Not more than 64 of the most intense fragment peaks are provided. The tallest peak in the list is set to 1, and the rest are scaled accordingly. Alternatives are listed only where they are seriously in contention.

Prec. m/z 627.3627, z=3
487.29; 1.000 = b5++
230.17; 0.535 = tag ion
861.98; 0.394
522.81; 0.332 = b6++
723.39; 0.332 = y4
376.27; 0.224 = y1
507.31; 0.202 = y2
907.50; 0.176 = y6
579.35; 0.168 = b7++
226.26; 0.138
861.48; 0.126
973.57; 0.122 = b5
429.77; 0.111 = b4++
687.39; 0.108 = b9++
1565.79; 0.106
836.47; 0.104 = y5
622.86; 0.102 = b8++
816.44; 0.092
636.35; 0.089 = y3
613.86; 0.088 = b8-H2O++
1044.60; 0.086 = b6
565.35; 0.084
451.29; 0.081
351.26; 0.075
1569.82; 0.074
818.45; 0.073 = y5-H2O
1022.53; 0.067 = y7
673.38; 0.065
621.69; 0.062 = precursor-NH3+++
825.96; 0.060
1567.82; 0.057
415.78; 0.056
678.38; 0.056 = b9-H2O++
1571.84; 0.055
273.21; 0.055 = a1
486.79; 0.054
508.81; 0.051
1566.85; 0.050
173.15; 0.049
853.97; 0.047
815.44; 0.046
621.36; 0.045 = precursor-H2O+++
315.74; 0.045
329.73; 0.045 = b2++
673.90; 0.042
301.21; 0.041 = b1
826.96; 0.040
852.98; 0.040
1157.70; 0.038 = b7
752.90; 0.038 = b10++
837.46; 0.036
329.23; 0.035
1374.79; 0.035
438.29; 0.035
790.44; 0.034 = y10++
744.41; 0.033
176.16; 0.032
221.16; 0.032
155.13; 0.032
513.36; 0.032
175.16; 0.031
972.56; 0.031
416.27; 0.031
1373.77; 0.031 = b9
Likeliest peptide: (tmt)-AK(tmt)AEDALSEMK(tmt) 99%
Modifications: a TMT 6/10/11-plex tag on the N-terminus, a TMT 6/10/11-plex tag on K2 and a TMT 6/10/11-plex tag on K11 | Calculated mass: 1879.0693 Da | Mass error: -1.6 ppm | Share of listed intensity explained: 65% | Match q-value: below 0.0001 | Measured neutral mass: 1879.066 Da | Order not shown by the fragments: A3-E4

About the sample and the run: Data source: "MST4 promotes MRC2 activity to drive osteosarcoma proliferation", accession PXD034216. Species sampled: Homo sapiens. Recorded for this sample: strain: SaOS-2; material: osteosarcoma cells; tmt mix: MST4 overexpression and empty vector control, three replicates each. The proteins had been digested by trypsin. The spectra come from Orbitrap Fusion, and fragmentation was by HCD.